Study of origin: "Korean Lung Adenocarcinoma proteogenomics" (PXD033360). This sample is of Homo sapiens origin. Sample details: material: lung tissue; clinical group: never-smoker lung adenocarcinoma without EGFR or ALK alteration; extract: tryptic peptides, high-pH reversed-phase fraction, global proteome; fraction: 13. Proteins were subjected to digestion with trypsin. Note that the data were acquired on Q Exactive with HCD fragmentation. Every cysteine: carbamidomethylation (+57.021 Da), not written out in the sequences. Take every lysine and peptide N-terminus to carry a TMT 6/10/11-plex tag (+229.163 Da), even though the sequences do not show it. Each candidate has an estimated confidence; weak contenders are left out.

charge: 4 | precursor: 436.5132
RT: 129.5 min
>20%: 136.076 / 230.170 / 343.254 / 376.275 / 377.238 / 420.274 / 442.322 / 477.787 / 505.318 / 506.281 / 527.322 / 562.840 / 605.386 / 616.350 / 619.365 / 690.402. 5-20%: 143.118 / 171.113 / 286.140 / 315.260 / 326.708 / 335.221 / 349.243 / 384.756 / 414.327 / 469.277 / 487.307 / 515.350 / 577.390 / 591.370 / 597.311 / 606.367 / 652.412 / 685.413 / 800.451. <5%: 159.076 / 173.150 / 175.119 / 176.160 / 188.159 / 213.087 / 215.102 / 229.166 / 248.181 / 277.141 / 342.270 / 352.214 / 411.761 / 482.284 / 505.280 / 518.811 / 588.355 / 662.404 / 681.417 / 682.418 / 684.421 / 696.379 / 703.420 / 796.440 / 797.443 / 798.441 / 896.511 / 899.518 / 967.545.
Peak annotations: internal AV-CO 143.118, internal AV 171.113, internal VD 215.102, whole tag 230.170, internal AVD 286.140, y3-NH3(2+) 326.708, y3(2+) 335.221, a1 349.243, y1 376.275, b1 377.238, y4(2+) 384.756, y5-NH3(2+) 411.761, y5(2+) 420.274, y6-NH3(2+) 469.277, y6(2+) 477.787, b2 506.281, y2-NH3 515.350, y7-NH3(2+) 518.811, y7(2+) 527.322, y8(2+) 562.840, a3 591.370, b3 619.365, y3-NH3 652.412, a4 662.404, b4 690.402
Best hit: FELAVDAVHRK (high)
PTMs: only the fixed ones
Theoretical neutral mass: 1742.0245 Da
Error: -0.5 ppm
Bond coverage: 9 of 10
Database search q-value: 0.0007
Species: Homo sapiens
Precursor neutral mass: 1742.024 Da